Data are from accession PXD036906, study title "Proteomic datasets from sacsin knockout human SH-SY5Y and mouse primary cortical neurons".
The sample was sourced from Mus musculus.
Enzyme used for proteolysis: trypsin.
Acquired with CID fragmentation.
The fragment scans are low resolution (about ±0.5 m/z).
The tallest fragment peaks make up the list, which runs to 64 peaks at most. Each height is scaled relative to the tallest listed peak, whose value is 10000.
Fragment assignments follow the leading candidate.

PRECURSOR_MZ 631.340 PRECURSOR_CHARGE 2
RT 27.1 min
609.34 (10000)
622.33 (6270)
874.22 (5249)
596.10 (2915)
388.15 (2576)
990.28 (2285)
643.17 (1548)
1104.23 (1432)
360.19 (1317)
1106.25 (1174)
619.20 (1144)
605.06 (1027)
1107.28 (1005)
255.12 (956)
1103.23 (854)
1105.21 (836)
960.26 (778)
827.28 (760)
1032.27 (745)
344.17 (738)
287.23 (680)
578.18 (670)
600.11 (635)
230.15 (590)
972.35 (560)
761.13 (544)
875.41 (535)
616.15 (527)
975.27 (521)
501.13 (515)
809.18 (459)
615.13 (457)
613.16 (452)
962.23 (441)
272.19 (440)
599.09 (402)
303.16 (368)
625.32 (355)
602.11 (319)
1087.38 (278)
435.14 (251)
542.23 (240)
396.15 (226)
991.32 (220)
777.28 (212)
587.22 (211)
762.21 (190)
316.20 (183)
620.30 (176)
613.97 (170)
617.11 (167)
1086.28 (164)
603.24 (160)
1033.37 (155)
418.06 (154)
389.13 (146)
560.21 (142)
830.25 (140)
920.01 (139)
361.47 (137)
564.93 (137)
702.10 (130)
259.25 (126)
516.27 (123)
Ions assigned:
272.19: y2
435.14: y3
619.20: y5
777.28: y7
874.22: y8
975.27: y9
287.23: b1
388.15: b2
542.23: b4
643.17: b5
827.28: b7
990.28: b8
1087.38: b9
255.12: y2-17
602.11: y5-17
625.32: b5-18
809.18: b7-18
972.35: b8-18
360.19: a2
615.13: a5
622.33: prec-18(2+)
389.13: b2 13C
603.24: y5-17 13C
620.30: y5 13C
875.41: y8 13C
991.32: b8 13C
Possible sequences:
1. (+229.16)-GTPGTPSYPR - 0.99
Modifications: a TMT 6/10/11-plex tag on the N-terminus
Chemical formula: C53[13C]4H89N14[15N]O17
Monoisotopic mass: 1260.6665 Da
Matched intensity: 49%
Backbone bonds with an ion: 8 of 9
Protein match: Microtubule-associated protein 2 (Map2, P20357)
Protein positions: 1619-1628
Protein's organism: Mus musculus
Observed mass: 1260.665 Da
Peptide ends: one end was not made by the enzyme